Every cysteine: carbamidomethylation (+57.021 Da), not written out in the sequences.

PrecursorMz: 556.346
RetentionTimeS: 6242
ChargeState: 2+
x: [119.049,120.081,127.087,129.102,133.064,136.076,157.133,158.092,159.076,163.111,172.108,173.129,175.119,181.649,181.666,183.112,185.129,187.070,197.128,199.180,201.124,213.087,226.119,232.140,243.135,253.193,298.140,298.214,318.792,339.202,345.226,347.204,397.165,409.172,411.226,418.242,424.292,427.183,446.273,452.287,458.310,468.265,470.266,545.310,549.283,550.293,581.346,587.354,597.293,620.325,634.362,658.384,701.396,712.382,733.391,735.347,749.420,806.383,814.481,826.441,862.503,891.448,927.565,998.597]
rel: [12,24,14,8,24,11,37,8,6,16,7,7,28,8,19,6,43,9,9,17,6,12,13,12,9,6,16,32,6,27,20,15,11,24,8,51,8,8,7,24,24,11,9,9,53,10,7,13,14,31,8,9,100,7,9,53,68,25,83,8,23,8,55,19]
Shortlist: {"LALLNEIIGR": "firm"}
Mods: none; Molecular formula: C50H90N14O14; Calculated mass: 1110.6761 Da; Cleavages seen: 9 of 9; Species: Mycobacterium tuberculosis; Neutral mass: 1110.677 Da; Stretches of unproven order: none
Peak assignments: 701.396 y6; 814.481 y7; 927.565 y8; 185.129 b2; 157.133 a2; 298.214 b3; 175.119 y1; 458.310 y4; 345.226 y3; 998.597 y9; 587.354 y5; 232.140 y2; 470.266 internal-LLNE; 158.092 y1-NH3
Probably co-isolated: LPQIPAELADAMATAR (3+), giving 339.202 b3; 347.204 y3; 418.242 y4; 452.287 b4; 549.283 y5; 620.325 y6; 735.347 y7; 749.420 b7; 806.383 y8; 862.503 b8

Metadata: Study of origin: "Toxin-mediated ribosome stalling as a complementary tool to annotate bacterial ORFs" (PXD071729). The specimen is from Mycobacterium tuberculosis H37Rv. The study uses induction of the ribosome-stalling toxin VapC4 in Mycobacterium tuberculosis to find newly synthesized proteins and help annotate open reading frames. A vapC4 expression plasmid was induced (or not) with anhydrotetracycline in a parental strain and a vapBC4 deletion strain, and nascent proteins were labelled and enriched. The peptides come from proteins digested with trypsin. Run on Orbitrap Eclipse.